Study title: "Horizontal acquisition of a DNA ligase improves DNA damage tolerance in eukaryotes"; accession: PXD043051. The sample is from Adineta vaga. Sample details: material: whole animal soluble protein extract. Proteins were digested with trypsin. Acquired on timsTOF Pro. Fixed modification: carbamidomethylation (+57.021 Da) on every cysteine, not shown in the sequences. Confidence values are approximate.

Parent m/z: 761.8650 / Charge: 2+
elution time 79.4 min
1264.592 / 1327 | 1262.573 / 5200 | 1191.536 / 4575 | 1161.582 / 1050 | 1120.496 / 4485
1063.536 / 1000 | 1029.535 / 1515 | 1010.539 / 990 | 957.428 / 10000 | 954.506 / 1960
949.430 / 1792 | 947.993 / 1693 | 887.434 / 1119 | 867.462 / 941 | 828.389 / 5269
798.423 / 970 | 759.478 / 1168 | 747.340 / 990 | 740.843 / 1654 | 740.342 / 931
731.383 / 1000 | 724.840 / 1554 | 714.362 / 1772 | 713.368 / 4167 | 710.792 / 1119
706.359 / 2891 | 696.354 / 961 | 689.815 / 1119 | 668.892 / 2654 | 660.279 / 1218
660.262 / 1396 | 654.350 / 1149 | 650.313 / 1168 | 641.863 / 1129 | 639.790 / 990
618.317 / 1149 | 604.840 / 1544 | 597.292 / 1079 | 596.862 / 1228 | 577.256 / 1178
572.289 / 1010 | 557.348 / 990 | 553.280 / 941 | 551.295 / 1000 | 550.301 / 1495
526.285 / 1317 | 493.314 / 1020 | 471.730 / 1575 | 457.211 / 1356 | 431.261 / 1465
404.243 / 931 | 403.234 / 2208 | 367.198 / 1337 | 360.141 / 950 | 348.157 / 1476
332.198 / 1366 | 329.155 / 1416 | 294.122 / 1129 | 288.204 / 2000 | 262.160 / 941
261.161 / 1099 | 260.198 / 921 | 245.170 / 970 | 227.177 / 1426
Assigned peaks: 288.204 = y2 +LR; 550.301 = y4 +FN(deam); 713.368 = y5 +Y; 828.389 = y6 +D; 957.428 = y7 +E; 1191.536 = y9 +AY; 1262.573 = y10 +A; 261.161 = b2 +FL; 332.198 = b3 +A; 403.234 = b4 +A; 1120.496 = b9
Assignment: FLAAYEDYFN(deam)LR
Estimated confidence: 98%
Modifications: deamidation on N10 | Monoisotopic mass: 1521.7140 Da | Mass error: +1.0 ppm | Cleavages seen: 9 of 11 | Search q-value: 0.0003 | Order taken from the database: F1-L2, L11-R12